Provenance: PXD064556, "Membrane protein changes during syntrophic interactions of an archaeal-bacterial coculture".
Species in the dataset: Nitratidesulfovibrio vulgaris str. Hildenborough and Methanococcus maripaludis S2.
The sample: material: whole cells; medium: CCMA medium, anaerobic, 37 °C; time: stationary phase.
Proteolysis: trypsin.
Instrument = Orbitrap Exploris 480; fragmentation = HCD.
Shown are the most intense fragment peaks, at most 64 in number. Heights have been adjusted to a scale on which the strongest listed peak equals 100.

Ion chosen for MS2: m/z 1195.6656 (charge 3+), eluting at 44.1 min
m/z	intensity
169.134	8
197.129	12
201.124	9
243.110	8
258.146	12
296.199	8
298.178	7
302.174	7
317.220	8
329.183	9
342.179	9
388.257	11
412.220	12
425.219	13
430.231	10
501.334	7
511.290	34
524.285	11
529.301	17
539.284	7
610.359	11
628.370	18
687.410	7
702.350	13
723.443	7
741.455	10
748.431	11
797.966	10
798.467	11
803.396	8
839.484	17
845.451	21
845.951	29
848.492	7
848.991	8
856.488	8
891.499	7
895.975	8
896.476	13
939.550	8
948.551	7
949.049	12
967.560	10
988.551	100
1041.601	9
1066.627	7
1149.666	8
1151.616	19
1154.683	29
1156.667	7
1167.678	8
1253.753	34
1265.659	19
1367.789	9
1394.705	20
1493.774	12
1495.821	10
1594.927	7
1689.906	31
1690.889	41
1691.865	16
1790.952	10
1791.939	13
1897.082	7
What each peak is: int PV-CO = 169.134; int PV = 197.129; int TV = 201.124; int GGQ = 243.110; b3 = 258.146; int PVV = 296.199; int VTP = 298.178; int TVT = 302.174; y3 = 317.220; b4 = 329.183; int VGGQ = 342.179; y4 = 388.257; b5-H2O = 412.220; b5 = 430.231; b6-H2O = 511.290; b6 = 529.301; int PVVEN = 539.284; b7-H2O = 610.359; b7 = 628.370; y7 = 687.410; int PVVENY = 702.350; b8-H2O = 723.443; b8 = 741.455; b16^2 = 748.431; b17^2 = 797.966; b17^2 isotope = 798.467; b18-H2O^2 = 839.484; y16^2 = 845.451; y16^2 isotope = 845.951; b18^2 = 848.492; b18^2 isotope = 848.991; b9 = 856.488; y9 = 891.499; y17^2 = 895.975; y17^2 isotope = 896.476; b20-H2O^2 = 939.550; b20^2 = 948.551; b20^2 isotope = 949.049; b10-NH3 = 967.560; y10 = 988.551; b11 = 1041.601; y11 = 1151.616; b12 = 1154.683; b13 = 1253.753; y12 = 1265.659; b15 = 1367.789; y13 = 1394.705; y14 = 1493.774; b17 = 1594.927; y16 = 1689.906; y17 = 1790.952
Leading candidate: SGLATVVLDKGIVGGQVTVTPVVENYPGFADIAGIK
Conf.: very high, 99%
Formula: C163H266N40O50; Calculated mass: 3583.9501 Da; Error: +6.9 ppm; Explained intensity: 82%; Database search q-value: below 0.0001; Species: Nitratidesulfovibrio vulgaris; Observed mass: 3583.975 Da